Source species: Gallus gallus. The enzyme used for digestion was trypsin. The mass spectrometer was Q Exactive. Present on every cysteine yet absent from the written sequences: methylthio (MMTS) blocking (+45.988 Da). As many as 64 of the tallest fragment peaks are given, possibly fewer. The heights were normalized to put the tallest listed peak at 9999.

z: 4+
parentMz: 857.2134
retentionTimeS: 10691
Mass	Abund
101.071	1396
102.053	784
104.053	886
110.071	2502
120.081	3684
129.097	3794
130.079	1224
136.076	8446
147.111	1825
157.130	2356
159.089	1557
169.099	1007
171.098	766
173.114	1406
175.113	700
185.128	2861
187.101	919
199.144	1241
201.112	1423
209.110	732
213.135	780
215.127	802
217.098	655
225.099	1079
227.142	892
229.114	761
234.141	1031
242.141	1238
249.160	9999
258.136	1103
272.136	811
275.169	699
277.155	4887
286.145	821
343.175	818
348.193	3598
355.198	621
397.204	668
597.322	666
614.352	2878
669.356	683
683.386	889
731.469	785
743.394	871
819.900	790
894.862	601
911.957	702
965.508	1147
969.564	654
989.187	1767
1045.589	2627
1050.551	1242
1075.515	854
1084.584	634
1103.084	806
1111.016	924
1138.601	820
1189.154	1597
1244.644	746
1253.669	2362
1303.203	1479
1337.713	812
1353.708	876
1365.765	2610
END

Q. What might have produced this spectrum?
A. YIAIASTTVETADPEKEIKPALDLLEPIEQK
How sure: 0.99

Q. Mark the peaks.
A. 249.160 [a2], 136.076 [imm Y], 277.155 [b2], 348.193 [b3], 614.352 [y5], 185.128 [internal IA], 1045.589 [y18++], 1365.765 [y12], 1253.669 [y22++], 147.111 [y1], 989.187 [y27+++], 1189.154 [y21++], 1303.203 [y23++], 101.071 [imm Q], 1050.551 [y29+++], 965.508 [y26+++], 169.099 [internal PA], 683.386 [y12++], 1353.708 [y24++], 743.394 [y6], 1138.601 [y20++], 1103.084 [y19++], 1244.644 [y22-H2O++], 275.169 [y2], 597.322 [y5-NH3], 969.564 [y8], 1084.584 [y9], 355.198 [internal PEK]

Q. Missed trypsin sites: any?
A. Yes; the enzyme missed 1, after K16.